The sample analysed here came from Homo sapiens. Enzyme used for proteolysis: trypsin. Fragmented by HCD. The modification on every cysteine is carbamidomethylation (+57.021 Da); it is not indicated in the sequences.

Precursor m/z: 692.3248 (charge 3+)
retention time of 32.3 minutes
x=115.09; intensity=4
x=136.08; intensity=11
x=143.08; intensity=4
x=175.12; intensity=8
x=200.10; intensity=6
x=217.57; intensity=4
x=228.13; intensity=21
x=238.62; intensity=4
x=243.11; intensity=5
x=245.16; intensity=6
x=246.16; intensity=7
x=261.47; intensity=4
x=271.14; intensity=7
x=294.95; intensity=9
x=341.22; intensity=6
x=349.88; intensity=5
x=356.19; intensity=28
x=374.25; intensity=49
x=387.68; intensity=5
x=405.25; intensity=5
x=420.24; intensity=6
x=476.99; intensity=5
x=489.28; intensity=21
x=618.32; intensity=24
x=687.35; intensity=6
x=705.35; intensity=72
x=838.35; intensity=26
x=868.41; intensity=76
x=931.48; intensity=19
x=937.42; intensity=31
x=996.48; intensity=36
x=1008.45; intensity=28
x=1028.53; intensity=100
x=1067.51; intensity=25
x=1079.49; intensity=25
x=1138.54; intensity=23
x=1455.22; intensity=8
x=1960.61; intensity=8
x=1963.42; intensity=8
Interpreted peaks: 175.12 y1 | 246.16 y2 | 374.25 y3 | 489.28 y4 | 618.32 y5 | 705.35 y6 | 868.41 y7 | 996.48 y8 | 1067.51 y9 | 1138.54 y10 | 838.35 b7 | 937.42 b8 | 1008.45 b9 | 1079.49 b10 | 687.35 y6-H2O | 115.09 int AA-CO | 143.08 int AA | 200.10 int AQ | 271.14 int AAQ | 136.08 Y immonium
Peptide: SGM[Oxidation]RFNEVAAQYSEDKAR, firm, 99%
Modified residues: oxidation on M3
Theoretical neutral mass: 2073.9538 Da
Precursor mass error: -0.6 ppm
Intensity explained: 66%
Residues the ladder does not order: S1-E7